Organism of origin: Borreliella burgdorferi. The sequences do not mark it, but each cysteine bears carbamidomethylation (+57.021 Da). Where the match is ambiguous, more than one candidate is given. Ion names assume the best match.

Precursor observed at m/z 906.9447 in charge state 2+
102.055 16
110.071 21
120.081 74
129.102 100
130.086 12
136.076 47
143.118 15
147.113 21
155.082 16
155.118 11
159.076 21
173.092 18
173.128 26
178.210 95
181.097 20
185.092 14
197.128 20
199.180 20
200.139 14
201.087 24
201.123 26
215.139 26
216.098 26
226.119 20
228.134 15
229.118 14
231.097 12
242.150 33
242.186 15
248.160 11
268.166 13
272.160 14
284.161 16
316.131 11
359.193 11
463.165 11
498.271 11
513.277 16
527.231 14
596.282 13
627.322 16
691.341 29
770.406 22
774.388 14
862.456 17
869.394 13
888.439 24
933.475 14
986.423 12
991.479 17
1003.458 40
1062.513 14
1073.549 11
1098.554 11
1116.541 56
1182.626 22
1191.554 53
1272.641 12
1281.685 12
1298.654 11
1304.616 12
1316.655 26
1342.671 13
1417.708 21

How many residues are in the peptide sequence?
15 amino acid residues.

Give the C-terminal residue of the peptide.
Lysine (K).

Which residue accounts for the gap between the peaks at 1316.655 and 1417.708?
The gap equals 101.053 and corresponds to threonine (T), which has a residue mass of 101.048.

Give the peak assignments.
147.113 → y_1
248.160 → y_2
513.277 → y_4
627.322 → y_5
774.388 → y_6
888.439 → y_7
1003.458 → y_8
1116.541 → y_9
1316.655 → y_11
1417.708 → y_12
129.102 → y_1-18
130.086 → y_1-17
359.193 → y_3-17
986.423 → y_8-17
1298.654 → y_11-18
527.231 → internal FNHQ
102.055 → immonium E
110.071 → immonium H
120.081 → immonium F

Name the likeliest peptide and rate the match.
* (+42.01)-E(-18.01)EITSILDNFNHQTK: firm, 99%

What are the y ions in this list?
y1, y2, y4, y5, y6, y7, y8, y9, y11 and y12.

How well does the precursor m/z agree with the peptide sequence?
The calculated m/z comes out at 906.9418, for an error of +3.2 ppm.